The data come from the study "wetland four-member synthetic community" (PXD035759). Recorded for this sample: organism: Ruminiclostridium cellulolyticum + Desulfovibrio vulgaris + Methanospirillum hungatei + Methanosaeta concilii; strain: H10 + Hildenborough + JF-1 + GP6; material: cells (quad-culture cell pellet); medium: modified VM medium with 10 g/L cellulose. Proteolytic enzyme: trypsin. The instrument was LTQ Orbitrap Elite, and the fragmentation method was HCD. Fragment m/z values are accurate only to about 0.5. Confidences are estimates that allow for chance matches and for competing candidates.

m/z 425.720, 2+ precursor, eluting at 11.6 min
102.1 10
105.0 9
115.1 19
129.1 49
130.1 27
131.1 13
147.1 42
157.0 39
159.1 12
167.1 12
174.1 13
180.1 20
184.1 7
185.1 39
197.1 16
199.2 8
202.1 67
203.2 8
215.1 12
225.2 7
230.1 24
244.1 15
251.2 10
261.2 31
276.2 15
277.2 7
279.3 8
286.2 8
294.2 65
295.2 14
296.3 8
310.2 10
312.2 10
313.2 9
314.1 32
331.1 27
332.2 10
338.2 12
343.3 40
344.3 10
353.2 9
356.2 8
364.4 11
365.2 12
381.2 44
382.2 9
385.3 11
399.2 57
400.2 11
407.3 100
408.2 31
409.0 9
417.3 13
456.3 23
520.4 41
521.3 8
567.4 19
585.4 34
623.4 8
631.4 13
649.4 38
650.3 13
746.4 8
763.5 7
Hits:
1) SNEILM[Oxidation]K (almost certain, 99%)
Modifications: oxidation on M6
Elemental formula: C35H63N9O13S
Theoretical neutral mass: 849.4266 Da
Explained intensity: 49%
Bonds covered: 6 of 6
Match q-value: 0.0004
Source protein: Heat shock protein Hsp90 (Ccel_0492, B8I6I2)
Observed mass: 849.425 Da
Order not shown by the fragments: none
Assigned peaks: 129.1: y_1-18, 147.1: y_1, 174.1: a_2, 184.1: b_2-18, 185.1: b_2-17, 202.1: b_2, 261.2: y_4^2+, 276.2: y_2-18, 294.2: y_2, 314.1: b_3-17, 331.1: b_3, 407.3: y_3, 408.2: y_3 isotope, 520.4: y_4, 521.3: y_4 isotope, 631.4: y_5-18, 649.4: y_5, 650.3: y_5 isotope, 746.4: y_6-17, 763.5: y_6